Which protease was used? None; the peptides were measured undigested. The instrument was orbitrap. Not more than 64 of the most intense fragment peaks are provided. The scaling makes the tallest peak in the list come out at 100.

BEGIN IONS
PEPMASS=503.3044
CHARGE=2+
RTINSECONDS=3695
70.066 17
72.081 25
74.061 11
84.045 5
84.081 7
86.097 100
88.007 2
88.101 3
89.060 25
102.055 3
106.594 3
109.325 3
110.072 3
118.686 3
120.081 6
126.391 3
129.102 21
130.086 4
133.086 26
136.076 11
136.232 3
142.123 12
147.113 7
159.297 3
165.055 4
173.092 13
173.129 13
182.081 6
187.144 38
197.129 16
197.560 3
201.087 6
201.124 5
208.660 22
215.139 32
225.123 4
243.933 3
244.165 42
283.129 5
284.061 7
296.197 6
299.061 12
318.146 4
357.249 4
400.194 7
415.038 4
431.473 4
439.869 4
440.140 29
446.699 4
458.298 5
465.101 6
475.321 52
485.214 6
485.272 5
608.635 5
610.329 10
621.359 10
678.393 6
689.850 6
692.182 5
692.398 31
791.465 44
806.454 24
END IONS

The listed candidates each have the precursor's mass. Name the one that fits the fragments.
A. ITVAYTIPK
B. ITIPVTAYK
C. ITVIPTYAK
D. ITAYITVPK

Answer: A

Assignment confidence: 99%
Peak identities: imm(P) = 70.066 | imm(V) = 72.081 | imm(T) = 74.061 | imm(K-NH3) = 84.081 | imm(L/I) = 86.097 | y1-H2O = 129.102 | y1-NH3 = 130.086 | imm(Y) = 136.076 | y1 = 147.113 | internal TV-CO = 173.129 | a2 = 187.144 | b2-H2O = 197.129 | internal TV = 201.124 | b2 = 215.139 | y2 = 244.165 | b3-H2O = 296.197 | y3 = 357.249 | y4 = 458.298 | y5 = 621.359 | y6 = 692.398 | y7 = 791.465